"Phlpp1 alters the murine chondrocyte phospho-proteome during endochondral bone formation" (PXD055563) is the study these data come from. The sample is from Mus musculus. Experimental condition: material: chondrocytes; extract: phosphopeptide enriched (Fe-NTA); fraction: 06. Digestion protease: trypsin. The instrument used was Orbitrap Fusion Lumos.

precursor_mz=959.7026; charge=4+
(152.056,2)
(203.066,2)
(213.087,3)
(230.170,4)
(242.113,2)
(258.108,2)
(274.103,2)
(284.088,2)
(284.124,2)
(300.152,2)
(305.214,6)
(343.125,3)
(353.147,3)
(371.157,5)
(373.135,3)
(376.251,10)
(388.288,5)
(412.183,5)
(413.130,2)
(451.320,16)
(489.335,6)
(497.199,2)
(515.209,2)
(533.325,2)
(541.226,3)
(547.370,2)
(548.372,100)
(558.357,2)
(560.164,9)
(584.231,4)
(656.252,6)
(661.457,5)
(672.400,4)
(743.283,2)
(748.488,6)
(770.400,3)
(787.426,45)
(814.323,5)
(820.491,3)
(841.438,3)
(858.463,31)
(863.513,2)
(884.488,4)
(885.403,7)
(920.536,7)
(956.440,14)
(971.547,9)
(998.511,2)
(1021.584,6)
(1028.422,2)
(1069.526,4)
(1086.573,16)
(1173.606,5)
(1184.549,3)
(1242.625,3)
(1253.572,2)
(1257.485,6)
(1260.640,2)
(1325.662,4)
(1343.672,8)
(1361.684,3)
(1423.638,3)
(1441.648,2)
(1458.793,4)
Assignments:
internal DS 203.066
internal PD 213.087
internal PGS 242.113
internal QE 258.108
internal GSE 274.103
internal PDA 284.124
tag ion 305.214
internal PGSE 371.157
internal QED 373.135
b(1) 376.251
internal PDAQ 412.183
y(1) 451.320
b(2) 489.335
internal PGSEGS 515.209
internal PDAQE 541.226
y(2) 548.372
b(3)-H3PO4 558.357
internal PDAQED 656.252
y(3) 661.457
b(4)-H3PO4 672.400
y(4) 748.488
b(5)-H3PO4 787.426
b(6)-H3PO4 858.463
y(5) 863.513
b(5) 885.403
y(6) 920.536
b(6) 956.440
b(7)-H3PO4 971.547
y(7) 1021.584
b(7) 1069.526
b(8)-H3PO4 1086.573
b(9)-H3PO4 1173.606
b(8) 1184.549
b(9)-H2O 1253.572
b(10)-H3PO4 1260.640
b(11)-H3PO4 1361.684
b(11)-H2O 1441.648
Proposed peptide: (tmtpro)-AIS(ph)NDALDSSTPGSEGSSPDAQEDVTGDSLPK(tmtpro), 99%
Modifications: a TMTpro tag on the N-terminus, phosphorylation on S3 and a TMTpro tag on K32 | Chemical formula: C143[13C]14H254N37[15N]4O67P | Calculated mass: 3834.7817 Da | Mass error: -0.1 ppm | Intensity explained: 79% | Bond coverage: 13 of 31 | Neutral mass: 3834.781 Da | Stretches of unproven order: S3-D5, S9-V25